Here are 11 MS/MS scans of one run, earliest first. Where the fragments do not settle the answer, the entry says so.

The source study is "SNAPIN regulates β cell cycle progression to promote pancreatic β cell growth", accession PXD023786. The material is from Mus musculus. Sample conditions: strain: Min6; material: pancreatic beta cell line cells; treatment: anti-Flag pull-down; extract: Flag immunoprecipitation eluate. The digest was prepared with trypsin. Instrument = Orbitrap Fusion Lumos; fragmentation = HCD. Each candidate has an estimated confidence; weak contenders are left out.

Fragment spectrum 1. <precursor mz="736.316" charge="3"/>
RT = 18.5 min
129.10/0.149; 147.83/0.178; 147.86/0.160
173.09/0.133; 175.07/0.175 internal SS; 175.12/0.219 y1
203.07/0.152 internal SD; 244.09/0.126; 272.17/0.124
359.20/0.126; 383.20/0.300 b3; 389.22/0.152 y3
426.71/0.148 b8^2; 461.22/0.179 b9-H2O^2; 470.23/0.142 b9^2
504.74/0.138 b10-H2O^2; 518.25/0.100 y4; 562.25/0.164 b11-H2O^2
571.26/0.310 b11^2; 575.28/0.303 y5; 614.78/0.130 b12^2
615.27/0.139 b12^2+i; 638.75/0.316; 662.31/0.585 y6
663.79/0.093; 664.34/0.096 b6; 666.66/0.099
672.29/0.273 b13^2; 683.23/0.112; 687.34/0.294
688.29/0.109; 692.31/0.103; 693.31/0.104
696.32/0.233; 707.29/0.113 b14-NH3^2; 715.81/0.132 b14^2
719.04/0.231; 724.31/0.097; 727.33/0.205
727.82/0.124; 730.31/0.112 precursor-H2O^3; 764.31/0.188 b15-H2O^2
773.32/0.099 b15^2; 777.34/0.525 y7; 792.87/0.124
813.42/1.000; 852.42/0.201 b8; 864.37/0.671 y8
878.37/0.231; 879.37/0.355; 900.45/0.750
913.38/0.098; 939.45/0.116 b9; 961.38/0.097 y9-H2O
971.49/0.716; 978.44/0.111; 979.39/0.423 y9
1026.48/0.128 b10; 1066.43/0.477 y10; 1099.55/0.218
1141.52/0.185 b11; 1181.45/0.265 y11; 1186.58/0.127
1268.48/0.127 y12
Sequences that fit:
- PERPPSTSSSDSDSDSGEVDR - almost certain
Intensity explained: 53% | Bonds covered: 14 of 20

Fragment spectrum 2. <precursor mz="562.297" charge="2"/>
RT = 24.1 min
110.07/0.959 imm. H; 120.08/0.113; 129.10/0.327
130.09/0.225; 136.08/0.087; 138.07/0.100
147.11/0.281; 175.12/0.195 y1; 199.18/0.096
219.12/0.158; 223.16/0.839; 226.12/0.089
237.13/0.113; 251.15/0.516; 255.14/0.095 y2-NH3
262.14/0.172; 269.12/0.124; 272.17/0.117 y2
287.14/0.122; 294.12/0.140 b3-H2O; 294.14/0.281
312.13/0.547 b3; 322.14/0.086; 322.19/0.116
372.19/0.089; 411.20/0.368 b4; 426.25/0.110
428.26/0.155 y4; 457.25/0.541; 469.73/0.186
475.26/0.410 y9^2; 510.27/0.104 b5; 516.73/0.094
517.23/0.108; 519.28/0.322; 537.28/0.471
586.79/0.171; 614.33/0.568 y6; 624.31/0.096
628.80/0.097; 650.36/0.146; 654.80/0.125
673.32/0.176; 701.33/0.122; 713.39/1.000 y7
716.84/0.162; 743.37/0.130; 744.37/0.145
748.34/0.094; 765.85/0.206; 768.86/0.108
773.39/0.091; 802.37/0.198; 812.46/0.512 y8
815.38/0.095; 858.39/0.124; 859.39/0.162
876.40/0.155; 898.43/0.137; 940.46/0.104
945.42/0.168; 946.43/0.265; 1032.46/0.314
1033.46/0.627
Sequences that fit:
- SSHVVGEGVPR - almost certain
Intensity explained: 34% | Bonds covered: 7 of 10

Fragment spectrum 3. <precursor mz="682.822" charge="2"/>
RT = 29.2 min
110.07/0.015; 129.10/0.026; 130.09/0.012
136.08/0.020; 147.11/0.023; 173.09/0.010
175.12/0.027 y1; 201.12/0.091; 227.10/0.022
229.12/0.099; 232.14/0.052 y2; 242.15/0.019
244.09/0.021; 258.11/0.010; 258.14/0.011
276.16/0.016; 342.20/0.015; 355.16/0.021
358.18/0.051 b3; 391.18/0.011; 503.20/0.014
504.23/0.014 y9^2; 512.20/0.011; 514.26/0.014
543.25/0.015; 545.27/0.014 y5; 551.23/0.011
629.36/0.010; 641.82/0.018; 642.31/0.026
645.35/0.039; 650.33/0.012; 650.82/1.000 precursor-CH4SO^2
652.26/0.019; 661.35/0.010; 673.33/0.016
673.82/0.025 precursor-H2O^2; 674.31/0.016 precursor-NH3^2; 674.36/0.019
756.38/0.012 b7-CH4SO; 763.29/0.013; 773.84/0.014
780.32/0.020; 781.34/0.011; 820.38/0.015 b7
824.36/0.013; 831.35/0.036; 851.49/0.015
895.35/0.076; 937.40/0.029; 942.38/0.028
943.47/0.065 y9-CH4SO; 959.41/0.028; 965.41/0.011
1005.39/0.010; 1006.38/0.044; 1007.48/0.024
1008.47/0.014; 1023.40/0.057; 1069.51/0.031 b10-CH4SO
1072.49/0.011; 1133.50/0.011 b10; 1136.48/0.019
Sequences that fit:
- SNRPAFM[+15.9949]PSEGR - more likely than not

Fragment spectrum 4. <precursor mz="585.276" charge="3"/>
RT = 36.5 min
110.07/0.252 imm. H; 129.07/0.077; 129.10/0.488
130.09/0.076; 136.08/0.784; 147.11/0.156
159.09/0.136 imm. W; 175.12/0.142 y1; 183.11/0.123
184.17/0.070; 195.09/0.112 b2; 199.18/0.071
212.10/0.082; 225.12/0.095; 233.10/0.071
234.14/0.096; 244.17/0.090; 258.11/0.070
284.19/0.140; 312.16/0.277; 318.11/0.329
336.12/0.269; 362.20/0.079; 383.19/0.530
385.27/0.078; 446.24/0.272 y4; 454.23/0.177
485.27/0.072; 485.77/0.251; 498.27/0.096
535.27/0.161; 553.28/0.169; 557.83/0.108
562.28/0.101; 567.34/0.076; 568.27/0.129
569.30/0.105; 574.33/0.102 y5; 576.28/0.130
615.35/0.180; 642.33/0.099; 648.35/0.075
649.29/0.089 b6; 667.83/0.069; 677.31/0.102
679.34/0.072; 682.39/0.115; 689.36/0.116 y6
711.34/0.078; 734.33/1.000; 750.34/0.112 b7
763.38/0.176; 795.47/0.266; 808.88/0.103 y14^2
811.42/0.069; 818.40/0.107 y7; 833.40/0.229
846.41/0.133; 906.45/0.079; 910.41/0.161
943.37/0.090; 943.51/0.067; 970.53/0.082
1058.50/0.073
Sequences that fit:
- HGPELDTWEDKPSSR - highly likely
Intensity explained: 15% | Bonds covered: 9 of 14

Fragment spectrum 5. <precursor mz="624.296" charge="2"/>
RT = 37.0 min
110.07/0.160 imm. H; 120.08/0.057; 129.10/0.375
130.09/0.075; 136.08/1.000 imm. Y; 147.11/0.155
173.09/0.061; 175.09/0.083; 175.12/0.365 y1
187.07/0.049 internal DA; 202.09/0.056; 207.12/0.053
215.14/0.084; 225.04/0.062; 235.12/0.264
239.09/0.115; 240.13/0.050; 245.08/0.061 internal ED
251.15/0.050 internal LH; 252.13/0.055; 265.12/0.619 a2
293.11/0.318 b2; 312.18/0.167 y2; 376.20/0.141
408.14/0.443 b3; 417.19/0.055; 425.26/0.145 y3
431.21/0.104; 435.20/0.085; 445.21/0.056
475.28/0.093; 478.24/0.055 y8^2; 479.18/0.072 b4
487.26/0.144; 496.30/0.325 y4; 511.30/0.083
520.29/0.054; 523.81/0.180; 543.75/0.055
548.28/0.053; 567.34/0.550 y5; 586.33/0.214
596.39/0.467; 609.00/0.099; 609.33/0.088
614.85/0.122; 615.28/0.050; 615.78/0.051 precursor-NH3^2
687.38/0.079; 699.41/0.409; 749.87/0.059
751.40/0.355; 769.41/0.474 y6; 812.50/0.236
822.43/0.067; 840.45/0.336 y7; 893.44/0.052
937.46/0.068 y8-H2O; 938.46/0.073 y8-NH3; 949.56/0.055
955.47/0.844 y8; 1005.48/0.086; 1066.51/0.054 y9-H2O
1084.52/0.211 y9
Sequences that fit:
- YEDAW[+15.9949]AALHR - highly likely
Intensity explained: 56% | Bonds covered: 9 of 9

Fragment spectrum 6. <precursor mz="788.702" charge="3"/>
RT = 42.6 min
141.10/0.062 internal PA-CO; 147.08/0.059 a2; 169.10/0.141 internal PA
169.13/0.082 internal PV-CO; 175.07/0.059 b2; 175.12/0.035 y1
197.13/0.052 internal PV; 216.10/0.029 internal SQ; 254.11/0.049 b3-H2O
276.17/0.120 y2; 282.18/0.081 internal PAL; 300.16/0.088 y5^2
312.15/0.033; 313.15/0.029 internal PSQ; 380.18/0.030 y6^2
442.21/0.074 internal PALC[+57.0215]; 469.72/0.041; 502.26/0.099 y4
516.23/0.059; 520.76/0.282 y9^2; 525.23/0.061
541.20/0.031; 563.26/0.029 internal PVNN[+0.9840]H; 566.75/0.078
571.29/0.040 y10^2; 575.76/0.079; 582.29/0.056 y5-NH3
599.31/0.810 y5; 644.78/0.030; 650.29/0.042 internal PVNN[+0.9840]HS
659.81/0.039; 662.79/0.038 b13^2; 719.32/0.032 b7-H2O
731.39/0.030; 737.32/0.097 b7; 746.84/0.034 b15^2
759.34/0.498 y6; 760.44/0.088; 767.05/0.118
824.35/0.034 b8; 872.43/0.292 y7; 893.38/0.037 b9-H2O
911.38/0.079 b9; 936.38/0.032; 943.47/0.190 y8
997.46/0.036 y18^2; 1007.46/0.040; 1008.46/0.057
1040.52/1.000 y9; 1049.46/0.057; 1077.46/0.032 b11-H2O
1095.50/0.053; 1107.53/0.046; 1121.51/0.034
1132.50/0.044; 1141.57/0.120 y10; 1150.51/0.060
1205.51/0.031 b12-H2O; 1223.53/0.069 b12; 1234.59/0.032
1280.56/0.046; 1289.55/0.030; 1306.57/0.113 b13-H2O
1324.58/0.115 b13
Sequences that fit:
- SSPVNN[+0.9840]HSSPSQTPALC[+57.0215]PPETR - about even
- SSPVN[+0.9840]NHSSPSQTPALC[+57.0215]PPETR - about even
Too few site-determining ions to place the modification firmly.

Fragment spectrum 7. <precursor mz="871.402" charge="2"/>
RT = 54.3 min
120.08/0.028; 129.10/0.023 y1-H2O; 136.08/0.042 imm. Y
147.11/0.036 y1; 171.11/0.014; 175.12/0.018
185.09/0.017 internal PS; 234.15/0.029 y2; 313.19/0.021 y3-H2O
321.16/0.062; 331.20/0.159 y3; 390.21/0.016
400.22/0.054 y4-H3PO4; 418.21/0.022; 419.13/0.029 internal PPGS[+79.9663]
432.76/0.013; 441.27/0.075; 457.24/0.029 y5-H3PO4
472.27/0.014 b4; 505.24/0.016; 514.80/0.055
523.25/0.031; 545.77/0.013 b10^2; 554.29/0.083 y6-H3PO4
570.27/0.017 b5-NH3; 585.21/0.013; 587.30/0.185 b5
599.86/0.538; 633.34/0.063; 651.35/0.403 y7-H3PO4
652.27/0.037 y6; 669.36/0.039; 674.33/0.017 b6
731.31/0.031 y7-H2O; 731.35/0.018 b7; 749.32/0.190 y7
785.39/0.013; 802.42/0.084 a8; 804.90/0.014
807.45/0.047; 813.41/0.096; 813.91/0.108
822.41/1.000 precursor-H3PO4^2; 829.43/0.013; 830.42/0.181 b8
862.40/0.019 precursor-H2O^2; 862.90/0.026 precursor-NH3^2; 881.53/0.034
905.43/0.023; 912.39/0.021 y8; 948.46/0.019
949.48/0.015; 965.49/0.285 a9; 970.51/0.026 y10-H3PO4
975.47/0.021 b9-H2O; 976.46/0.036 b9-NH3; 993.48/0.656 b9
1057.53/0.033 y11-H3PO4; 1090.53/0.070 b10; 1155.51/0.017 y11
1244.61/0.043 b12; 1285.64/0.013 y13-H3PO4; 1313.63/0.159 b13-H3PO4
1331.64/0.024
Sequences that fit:
- RAMLDSGVYPPGS[+79.9663]PSK - almost certain
Intensity explained: 75% | Bonds covered: 11 of 15

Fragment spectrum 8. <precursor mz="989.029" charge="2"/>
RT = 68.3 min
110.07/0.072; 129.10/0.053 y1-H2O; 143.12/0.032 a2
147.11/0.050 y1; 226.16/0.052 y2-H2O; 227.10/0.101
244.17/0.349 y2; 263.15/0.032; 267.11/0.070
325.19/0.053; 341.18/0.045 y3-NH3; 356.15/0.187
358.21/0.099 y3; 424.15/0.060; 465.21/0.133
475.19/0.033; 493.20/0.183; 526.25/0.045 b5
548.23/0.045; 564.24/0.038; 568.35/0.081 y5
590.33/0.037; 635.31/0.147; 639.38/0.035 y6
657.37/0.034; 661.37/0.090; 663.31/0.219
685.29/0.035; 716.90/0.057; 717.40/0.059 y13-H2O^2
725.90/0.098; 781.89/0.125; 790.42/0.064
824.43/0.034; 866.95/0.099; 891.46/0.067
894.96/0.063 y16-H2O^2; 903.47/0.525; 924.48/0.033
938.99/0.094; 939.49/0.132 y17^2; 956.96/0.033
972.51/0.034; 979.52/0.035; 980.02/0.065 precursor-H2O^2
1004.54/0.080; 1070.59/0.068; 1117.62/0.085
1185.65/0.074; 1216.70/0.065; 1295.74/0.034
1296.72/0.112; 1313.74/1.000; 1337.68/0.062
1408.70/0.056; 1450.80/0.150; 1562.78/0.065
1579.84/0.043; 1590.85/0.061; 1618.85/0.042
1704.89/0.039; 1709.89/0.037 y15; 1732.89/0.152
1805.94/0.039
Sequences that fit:
- VAPEEQPMLLTEAPLNPK - about even

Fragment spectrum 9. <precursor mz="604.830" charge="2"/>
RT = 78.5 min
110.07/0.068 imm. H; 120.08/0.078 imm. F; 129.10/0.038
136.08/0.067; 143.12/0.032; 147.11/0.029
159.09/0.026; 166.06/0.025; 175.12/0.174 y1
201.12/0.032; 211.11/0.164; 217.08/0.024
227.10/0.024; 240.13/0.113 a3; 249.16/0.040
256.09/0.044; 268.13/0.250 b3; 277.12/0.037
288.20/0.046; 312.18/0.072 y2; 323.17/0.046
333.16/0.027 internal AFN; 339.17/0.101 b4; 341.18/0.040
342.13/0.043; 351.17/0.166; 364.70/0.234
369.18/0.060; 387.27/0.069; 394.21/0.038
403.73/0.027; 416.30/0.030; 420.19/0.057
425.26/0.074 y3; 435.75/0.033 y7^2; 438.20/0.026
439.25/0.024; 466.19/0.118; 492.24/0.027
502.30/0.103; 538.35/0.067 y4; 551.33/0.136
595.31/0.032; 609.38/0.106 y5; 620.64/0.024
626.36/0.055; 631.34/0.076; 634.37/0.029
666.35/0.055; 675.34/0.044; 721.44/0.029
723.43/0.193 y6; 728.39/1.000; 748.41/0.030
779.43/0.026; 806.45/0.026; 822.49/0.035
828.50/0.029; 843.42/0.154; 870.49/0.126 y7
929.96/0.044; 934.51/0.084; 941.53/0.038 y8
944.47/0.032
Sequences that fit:
- D[-18.0106]GLAFNALIHR - highly likely
Intensity explained: 29% | Bonds covered: 8 of 10

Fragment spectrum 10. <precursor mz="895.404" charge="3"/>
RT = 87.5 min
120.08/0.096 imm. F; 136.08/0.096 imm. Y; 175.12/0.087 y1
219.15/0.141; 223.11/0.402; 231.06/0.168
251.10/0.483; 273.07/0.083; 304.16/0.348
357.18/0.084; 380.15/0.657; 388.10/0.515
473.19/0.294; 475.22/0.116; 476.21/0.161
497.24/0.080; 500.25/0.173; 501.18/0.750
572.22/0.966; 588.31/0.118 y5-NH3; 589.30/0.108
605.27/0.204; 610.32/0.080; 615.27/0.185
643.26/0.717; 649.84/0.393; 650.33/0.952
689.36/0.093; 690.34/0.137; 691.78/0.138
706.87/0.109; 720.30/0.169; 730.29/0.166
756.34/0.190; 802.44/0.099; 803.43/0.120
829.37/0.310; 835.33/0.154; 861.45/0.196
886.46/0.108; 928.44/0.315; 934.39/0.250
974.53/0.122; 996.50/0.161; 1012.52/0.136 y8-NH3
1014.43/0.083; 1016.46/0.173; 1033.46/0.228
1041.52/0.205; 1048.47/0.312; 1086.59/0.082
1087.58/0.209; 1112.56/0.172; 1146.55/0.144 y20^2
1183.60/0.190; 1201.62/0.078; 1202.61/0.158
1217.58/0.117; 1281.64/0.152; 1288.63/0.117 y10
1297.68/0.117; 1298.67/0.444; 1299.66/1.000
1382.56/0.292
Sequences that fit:
- YGDGGSTFQSTTGHC[+57.0215]VHMRGLPYR - less likely
- VFN[+0.9840]NIGADLLSGSESENREDGM[+15.9949]QGK - less likely
- VFNN[+0.9840]IGADLLSGSESENREDGM[+15.9949]QGK - less likely

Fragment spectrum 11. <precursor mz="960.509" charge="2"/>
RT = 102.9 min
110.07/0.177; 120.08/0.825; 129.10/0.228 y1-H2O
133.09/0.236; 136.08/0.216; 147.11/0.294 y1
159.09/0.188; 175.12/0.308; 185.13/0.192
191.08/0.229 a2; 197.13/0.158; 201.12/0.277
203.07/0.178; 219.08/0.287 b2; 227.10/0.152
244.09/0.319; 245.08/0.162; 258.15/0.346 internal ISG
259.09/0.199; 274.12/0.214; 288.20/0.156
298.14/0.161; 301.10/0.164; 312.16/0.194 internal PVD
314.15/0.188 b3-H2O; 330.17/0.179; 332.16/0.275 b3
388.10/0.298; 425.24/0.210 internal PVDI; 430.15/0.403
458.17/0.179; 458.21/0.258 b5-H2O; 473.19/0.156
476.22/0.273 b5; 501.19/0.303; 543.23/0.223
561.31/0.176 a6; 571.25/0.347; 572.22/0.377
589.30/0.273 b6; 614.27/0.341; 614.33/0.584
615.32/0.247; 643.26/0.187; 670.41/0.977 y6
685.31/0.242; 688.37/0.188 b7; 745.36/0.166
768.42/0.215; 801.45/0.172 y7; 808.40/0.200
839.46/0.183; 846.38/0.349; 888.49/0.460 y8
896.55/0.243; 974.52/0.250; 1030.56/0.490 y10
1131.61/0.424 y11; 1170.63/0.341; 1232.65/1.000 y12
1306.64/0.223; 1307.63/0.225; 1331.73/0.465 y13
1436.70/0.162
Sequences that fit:
- SMISGLVTTAASMPVDIVK - almost certain
Intensity explained: 40% | Bonds covered: 11 of 18